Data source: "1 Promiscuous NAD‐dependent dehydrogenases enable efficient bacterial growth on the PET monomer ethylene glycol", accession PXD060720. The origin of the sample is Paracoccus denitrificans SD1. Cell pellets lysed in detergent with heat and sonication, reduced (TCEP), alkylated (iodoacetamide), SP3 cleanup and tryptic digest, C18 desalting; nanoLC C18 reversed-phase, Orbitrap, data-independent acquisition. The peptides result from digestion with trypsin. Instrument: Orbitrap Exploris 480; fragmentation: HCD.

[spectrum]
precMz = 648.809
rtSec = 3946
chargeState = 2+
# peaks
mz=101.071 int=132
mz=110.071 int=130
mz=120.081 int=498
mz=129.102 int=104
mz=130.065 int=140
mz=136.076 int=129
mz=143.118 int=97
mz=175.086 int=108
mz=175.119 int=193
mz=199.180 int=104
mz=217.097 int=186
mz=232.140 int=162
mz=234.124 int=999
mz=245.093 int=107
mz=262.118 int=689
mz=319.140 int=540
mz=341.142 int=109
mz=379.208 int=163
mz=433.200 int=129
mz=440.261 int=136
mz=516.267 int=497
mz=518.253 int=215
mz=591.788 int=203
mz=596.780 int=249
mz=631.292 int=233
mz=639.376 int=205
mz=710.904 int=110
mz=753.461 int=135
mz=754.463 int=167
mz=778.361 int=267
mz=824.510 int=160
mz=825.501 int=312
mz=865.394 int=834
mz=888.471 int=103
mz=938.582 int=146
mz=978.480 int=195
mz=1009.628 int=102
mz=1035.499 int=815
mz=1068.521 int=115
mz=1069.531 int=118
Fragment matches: 175.119 = y1 +R, 232.140 = y2 +G, 379.208 = y3 +F, 516.267 = y4 +H, 631.292 = y5 +D, 778.361 = y6 +F, 865.394 = y7 +S, 433.200 = y7++, 978.480 = y8 +L, 1035.499 = y9 +G, 518.253 = y9++, 591.788 = y10++ +F, 262.118 = b2 +NF, 319.140 = b3 +G, 245.093 = b2-NH3, 234.124 = a2, 110.071 = immonium H, 120.081 = immonium F
What it could be:
  NFGLSFDHFGR (0.99)
Calculated monoisotopic mass: 1295.6047 Da; Bond coverage: 10 of 10; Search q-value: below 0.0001; Organism: Paracoccus denitrificans; Measured neutral mass: 1295.603 Da